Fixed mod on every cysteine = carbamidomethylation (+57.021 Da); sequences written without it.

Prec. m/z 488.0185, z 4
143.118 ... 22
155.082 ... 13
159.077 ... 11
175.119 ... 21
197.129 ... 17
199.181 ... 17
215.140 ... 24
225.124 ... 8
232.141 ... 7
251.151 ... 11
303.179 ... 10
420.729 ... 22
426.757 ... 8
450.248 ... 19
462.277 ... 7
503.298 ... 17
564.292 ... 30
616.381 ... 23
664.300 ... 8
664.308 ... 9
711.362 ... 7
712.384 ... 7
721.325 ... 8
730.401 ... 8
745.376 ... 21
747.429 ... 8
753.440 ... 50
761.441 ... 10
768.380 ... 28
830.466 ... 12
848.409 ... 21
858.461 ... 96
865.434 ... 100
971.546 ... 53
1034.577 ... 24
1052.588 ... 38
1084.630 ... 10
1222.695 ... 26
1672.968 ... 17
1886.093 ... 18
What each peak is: 175.119 y1, 303.179 y2, 450.248 y3, 564.292 y4, 711.362 y5, 768.380 y6, 865.434 y7, 730.401 b7, 858.461 b8, 971.546 b9, 1084.630 b10, 848.409 y7-NH3, 420.729 b8-H2O²⁺, 199.181 a2, 830.466 a8, 155.082 internal PG
Rank 1: IIGHHATQLIPGFNFQR
Chance of being right: 99%
PTMs: none
Elemental formula: C90H137N27O22
Error: +0.9 ppm
Matched intensity: 54%
Backbone bonds with an ion: 10 of 16
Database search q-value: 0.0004
Order not shown by the fragments: I1-T7

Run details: Taxonomy: Enterobacter cloacae. Sample details: strain: ATCC 23355; material: cell lysate; extract: streptavidin enrichment of click-labelled proteins. Proteolysis: trypsin. Instrument for these spectra: Q Exactive Plus. The software merged each recognised isotope cluster into one peak at charge 1.